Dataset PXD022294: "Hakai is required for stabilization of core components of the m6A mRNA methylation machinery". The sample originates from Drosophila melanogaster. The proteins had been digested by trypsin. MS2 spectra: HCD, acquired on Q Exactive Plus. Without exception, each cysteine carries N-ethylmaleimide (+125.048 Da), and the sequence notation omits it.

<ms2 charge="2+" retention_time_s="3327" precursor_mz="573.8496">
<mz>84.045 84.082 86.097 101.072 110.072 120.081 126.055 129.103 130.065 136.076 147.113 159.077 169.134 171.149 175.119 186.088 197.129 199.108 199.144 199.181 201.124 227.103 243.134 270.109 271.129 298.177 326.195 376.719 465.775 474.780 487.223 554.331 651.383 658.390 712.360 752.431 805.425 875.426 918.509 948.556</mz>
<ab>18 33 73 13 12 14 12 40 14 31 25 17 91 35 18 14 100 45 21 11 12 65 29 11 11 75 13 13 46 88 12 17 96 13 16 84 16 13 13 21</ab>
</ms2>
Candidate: VVPVTPPPNVK
Assignment confidence: very high
Other contenders: -
PTMs: none; Calculated monoisotopic mass: 1145.6808 Da; Matched intensity: 47%; Backbone bonds with an ion: 5 of 10; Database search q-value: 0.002; From protein: LD47413p (CG6316, Q8SZY9); Protein positions: 26-36; Organism: Drosophila melanogaster; Observed mass: 1145.685 Da
Peak annotations:
84.082: Imm-K-NH3
129.103: y1-H2O
147.113: y1
171.149: a2
199.144: b2
298.177: int. PVT
326.195: y6^2+
376.719: y7^2+
465.775: y9-H2O^2+
474.780: y9^2+
554.331: y5
651.383: y6
752.431: y7
948.556: y9